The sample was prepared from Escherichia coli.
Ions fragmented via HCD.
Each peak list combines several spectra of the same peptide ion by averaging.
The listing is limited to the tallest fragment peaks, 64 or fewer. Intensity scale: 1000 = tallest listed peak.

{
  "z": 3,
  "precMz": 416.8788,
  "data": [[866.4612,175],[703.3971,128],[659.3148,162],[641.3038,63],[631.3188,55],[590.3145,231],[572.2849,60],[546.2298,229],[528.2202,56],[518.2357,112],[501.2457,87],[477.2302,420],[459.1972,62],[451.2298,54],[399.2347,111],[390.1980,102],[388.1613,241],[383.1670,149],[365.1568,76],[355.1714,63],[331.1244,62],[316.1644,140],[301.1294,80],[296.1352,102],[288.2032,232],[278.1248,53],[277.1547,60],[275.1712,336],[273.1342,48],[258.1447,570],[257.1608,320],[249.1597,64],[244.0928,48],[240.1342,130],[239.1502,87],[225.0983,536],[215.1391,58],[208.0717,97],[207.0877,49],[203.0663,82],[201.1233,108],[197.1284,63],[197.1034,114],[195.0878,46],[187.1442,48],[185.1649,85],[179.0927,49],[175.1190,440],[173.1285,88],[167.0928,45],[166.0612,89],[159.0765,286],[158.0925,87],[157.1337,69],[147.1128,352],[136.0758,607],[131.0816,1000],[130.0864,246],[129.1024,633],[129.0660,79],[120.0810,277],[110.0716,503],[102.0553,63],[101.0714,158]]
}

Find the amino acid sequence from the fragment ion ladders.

Given a precursor m/z of 416.8788 and a charge of 3+, the neutral mass equals 1247.615 Da.

Beginning at water plus a proton (19.018), read the y ions from the C-terminus:
y1 147.1128: +128.0950 = K
y2 275.1712: +128.0584 = Q
y3 390.1980: +115.0268 = D
y4 477.2302: +87.0322 = S
y5 590.3145: +113.0843 = L/I
y6 703.3971: +113.0826 = L/I
y7 866.4612: +163.0641 = Y
From: last y ion; to: whole peptide (MH+); difference: 382.16 = a gap that this step does not resolve

b ions in order from the N-terminus, measured from a proton (1.007):
b2 159.0765: +158.0692 = a mass that would fit A + S, or G + T
b4 383.1670: +224.0905 = a mass that would fit H + S
b5 546.2298: +163.0628 = Y
b6 659.3148: +113.0850 = L/I

So far the sequence reads [158.0692 Da][224.0905 Da]YLLSDQK, with masses in place of the unread parts. Each L may be isoleucine.

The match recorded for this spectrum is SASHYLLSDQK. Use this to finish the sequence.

- SA: calculated 158.069, observed 158.0692
- SH: calculated 224.091, observed 224.0905
Whole peptide: calculated 1247.615 Da, measured 1247.615.

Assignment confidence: confident, 99%
Explained peaks:
- a2, 131.0816
- y1-H2O, 129.1024
- Imm-Y, 136.0758
- y2-NH3, 258.1447
- internal SH, 225.0983
- Imm-H, 110.0716
- y4, 477.2302
- y1, 147.1128
- y2, 275.1712
- y2-H2O, 257.1608
- b2, 159.0765
- y1-NH3, 130.0864
- internal SHY, 388.1613
- y5, 590.3145
- b5, 546.2298
- y7, 866.4612
- b6, 659.3148
- Imm-Q, 101.0714
- b4, 383.1670
- y6, 703.3971
- internal SH-CO, 197.1034
- a5, 518.2357
- internal LS, 201.1233
- y3, 390.1980
- internal ASH, 296.1352
- internal LS-CO, 173.1285
- internal SHYL, 501.2457
- internal SD, 203.0663
- internal HY, 301.1294
- b4-H2O, 365.1568
- internal YL-CO, 249.1597
- b6-H2O, 641.3038
- a4, 355.1714
- internal ASHY, 459.1972
- internal SDQ, 331.1244
- internal YL, 277.1547
- b5-H2O, 528.2202
- a6, 631.3188
- internal ASH-H2O, 278.1248
- internal SH-H2O, 207.0877
- internal HY-CO, 273.1342
- internal DQ, 244.0928